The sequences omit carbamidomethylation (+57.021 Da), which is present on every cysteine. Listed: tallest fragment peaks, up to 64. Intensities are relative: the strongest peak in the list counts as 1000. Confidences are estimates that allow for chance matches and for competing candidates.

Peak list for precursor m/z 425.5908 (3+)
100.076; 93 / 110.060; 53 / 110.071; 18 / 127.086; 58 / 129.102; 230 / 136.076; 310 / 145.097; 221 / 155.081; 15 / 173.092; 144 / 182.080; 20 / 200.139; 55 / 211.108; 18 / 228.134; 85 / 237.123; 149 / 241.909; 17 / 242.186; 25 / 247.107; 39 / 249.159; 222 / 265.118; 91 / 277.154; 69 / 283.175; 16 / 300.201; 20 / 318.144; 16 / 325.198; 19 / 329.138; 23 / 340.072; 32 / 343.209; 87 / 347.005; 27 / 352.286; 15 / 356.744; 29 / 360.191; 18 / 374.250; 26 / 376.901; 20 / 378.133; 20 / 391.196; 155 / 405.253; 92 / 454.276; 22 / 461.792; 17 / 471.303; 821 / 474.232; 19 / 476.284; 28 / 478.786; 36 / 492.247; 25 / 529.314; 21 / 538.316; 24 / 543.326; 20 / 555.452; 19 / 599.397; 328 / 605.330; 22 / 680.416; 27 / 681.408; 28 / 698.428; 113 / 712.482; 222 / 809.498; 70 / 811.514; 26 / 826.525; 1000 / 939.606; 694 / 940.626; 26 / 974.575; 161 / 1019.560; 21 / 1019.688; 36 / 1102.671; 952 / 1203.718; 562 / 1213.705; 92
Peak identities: 374.250 = y3, 471.303 = y4, 599.397 = y5, 300.201 = y5++, 712.482 = y6, 356.744 = y6++, 826.525 = y7, 939.606 = y8, 1102.671 = y9, 1203.718 = y10, 173.092 = b2, 129.102 = y1-H2O, 454.276 = y4-NH3, 809.498 = y7-NH3, 405.253 = y7-NH3++, 461.792 = y8-NH3++, 543.326 = y9-NH3++, 155.081 = b2-H2O, 318.144 = b3-H2O, 145.097 = a2, 200.139 = int. IN-CO, 228.134 = int. IN, 237.123 = int. TY-CO, 242.186 = int. LK, 247.107 = int. TY-H2O, 249.159 = int. YI-CO, 265.118 = int. TY, 277.154 = int. YI, 325.198 = int. PAR, 391.196 = int. YIN, 492.247 = int. TYIN, 136.076 = Y immonium
Match: ATYINLKPARK (confidence 99%)
Modifications: none | Formula: C58H99N17O15 | Precursor mass error: -0.1 ppm | Bonds covered: 8 of 10 | Protein's organism: Homo sapiens | Observed mass: 1273.751 Da | Order not shown by the fragments: A9-K11

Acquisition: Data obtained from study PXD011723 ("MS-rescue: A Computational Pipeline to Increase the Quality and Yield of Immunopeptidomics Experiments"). Derived from Homo sapiens. Detergent lysis, W6/32 anti-HLA class I immunoprecipitation, acid elution, reversed-phase prefractionation pooled into two fractions (odd/even), nano-UPLC-MS/MS on Orbitrap Fusion Lumos, unspecific cleavage, label-free. Protease digestion: not performed. Instrument | Orbitrap Fusion Lumos.